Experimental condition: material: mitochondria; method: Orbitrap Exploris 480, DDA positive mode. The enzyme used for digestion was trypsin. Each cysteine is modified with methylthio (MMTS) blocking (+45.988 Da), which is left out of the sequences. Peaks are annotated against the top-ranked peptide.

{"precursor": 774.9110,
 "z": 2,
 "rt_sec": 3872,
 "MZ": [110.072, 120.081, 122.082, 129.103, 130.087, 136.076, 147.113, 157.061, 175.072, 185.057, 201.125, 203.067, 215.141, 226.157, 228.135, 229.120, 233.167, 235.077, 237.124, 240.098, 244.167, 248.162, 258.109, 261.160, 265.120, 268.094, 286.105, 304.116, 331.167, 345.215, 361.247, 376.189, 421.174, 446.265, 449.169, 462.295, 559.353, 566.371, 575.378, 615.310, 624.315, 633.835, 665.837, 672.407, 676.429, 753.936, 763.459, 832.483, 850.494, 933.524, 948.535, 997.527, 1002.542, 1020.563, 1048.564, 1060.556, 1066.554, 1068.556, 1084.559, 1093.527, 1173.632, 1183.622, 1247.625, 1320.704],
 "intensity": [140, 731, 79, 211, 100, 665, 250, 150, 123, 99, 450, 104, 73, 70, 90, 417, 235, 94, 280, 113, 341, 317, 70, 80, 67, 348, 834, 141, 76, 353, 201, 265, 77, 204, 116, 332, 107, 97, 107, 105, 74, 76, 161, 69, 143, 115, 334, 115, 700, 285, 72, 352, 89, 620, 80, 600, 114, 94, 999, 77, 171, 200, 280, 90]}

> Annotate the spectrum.
120.081 is immonium F; 129.103 is y1-H2O; 130.087 is y1-NH3; 147.113 is y1; 201.125 is a2; 229.120 is b2; 248.162 is y2; 345.215 is y3; 376.189 is b3; 446.265 is y4; 559.353 is y5; 615.310 is b6-H2O; 1060.556 is y10; 1173.632 is y11; 1320.704 is y12

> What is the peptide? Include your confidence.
{"DIFIGSDEILTPTK": "99%"}

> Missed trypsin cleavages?
Count: 0.

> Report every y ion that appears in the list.
y1, y2, y3, y4, y5, y10, y11 and y12.

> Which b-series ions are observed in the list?
b2 and b3.

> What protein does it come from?
Protein transport protein SEC1 (SEC1, P30619), residues 618 to 631.